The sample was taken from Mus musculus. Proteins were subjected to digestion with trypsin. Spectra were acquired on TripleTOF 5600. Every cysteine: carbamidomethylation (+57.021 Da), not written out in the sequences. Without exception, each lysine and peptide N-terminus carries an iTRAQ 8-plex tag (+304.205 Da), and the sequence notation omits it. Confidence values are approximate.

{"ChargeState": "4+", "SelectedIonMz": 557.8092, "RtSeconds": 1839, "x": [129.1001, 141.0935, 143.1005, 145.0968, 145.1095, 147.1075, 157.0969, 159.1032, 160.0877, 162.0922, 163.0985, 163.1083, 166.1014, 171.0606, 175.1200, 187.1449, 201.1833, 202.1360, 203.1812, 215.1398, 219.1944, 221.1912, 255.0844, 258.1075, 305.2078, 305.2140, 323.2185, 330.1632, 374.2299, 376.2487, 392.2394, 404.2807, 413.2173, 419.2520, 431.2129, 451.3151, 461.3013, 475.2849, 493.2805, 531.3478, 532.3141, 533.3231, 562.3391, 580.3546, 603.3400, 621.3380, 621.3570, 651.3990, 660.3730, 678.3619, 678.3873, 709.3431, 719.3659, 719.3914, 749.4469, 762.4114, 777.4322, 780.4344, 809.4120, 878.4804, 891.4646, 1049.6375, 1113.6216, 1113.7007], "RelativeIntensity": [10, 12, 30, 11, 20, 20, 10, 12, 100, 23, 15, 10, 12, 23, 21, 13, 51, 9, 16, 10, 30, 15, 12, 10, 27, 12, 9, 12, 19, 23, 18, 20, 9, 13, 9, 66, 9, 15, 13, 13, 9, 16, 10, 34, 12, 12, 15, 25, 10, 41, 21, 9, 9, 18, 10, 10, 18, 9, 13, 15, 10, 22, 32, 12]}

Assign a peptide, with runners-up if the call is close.
  STQGVTLTDLQEAEK | 0.99

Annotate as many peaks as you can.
{"305.2078": "tag ion", "330.1632": "LTD internal", "392.2394": "b_1", "431.2129": "TLTD internal", "451.3151": "y_1", "475.2849": "b_2-18", "493.2805": "b_2", "562.3391": "y_2-18", "580.3546": "y_2", "603.3400": "b_3-18", "621.3380": "b_3", "651.3990": "y_3", "678.3619": "b_4", "762.4114": "y_4-18", "777.4322": "b_5", "780.4344": "y_4", "878.4804": "b_6", "891.4646": "y_5-17"}